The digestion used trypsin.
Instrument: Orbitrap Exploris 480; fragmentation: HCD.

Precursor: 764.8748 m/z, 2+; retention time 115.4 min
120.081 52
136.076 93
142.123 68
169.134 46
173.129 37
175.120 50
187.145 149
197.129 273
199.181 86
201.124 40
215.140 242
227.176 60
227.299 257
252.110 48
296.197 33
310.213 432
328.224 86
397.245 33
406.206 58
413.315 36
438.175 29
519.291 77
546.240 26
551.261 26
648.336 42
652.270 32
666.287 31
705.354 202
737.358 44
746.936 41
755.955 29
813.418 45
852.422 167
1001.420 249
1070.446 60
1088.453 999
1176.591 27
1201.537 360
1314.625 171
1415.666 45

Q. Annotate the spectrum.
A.
y1: 175.12
y4: 406.21
y5: 519.29
y6: 648.34
y7: 705.35
y8: 852.42
y9: 1001.42
y10: 1088.45
y11: 1201.54
y12: 1314.63
y13: 1415.67
b2: 215.14
b3: 328.22
y10-H2O: 1070.45
b2-H2O: 197.13
b3-H2O: 310.21
a2: 187.15
internal-IS-CO: 173.13
internal-LI-CO: 199.18
internal-IS: 201.12
internal-LI: 227.18
imm(F): 120.08

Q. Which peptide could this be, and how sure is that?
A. ITLISC[+45.9877]FGEISGSR
Confidence: 99%

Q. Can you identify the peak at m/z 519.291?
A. The peak at m/z 519.291 comes from y5, that is, the last 5 residues (ISGSR), charge 1+.

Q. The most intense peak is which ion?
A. Ion y10 is the peak at m/z 1088.453: the last 10 residues (SCFGEISGSR), charge 1+.